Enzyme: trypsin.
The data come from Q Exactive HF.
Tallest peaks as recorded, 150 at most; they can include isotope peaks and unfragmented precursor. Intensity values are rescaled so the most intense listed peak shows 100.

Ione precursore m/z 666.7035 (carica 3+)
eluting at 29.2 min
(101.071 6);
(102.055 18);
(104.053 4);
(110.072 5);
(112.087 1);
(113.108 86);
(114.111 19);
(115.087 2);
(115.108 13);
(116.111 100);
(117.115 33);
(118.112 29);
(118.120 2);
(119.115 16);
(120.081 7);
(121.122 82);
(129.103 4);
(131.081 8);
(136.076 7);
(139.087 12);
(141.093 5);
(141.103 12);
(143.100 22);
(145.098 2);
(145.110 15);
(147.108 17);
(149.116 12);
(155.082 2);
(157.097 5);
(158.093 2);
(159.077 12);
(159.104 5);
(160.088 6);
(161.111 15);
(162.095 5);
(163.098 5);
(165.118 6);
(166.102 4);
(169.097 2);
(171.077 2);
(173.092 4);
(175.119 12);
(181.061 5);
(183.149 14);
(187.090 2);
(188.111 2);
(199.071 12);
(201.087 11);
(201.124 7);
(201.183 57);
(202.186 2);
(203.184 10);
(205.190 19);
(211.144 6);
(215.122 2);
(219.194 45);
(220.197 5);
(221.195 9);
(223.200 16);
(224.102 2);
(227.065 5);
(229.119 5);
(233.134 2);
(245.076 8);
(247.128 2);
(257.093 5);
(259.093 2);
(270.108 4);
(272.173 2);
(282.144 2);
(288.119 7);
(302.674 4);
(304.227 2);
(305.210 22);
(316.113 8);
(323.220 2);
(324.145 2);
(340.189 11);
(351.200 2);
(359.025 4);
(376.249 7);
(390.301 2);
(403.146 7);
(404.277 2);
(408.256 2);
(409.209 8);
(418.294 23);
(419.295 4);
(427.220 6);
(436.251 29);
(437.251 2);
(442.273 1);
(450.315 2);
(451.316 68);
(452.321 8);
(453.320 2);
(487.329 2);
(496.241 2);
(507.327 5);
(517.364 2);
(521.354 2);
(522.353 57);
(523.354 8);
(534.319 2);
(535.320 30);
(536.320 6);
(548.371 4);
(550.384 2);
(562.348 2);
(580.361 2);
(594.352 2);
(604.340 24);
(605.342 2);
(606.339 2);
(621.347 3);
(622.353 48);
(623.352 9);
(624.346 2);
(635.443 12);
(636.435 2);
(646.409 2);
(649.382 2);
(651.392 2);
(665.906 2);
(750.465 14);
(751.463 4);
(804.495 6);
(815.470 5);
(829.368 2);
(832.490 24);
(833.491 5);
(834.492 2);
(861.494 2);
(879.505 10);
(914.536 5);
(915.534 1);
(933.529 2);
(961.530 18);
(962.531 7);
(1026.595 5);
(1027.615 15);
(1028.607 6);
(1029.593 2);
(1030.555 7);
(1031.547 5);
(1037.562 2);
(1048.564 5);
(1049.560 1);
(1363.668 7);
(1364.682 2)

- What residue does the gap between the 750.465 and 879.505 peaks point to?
  gap=129.040; residue=glutamate (E); residue mass=129.043

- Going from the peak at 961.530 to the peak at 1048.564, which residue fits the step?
  Difference 87.034, in line with serine (S) (residue mass 87.032).

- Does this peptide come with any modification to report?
  Yes: an iTRAQ 8-plex tag on the N-terminus and an iTRAQ 8-plex tag on K13.

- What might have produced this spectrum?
  [+304.2054]-MVSPIESAEDLAK[+304.2054] - 0.99

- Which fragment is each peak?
  immonium E	102.055
immonium M	104.053
tag reporter	113.108
tag reporter	114.111
tag reporter	115.108
tag reporter	116.111
tag reporter	117.115
tag reporter	118.112
tag reporter	118.120
tag reporter	119.115
tag reporter	121.122
internal-ESA-H2O	270.108
internal-ESA	288.119
tag ion	305.210
internal-AED	316.113
internal-PIE	340.189
internal-SAED	403.146
a1	408.256
internal-SPIE	427.220
b1	436.251
b1 M+1	437.251
y1	451.316
y1 M+1	452.321
y1 M+2	453.320
a2	507.327
y2	522.353
y2 M+1	523.354
b2	535.320
b2 M+1	536.320
a3	594.352
b3-H2O	604.340
b3-H2O M+1	605.342
b3	622.353
b3 M+1	623.352
y3	635.443
y4	750.465
y4 M+1	751.463
a5	804.495
b5	832.490
b5 M+1	833.491
b5 M+2	834.492
y5-H2O	861.494
y5	879.505
b6	961.530
b6 M+1	962.531
b7-H2O	1030.555
b7	1048.564
b7 M+1	1049.560
b10	1363.668
b10 M+1	1364.682

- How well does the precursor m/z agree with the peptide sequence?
  The m/z should be 666.7061 in theory, so the error is -3.9 ppm.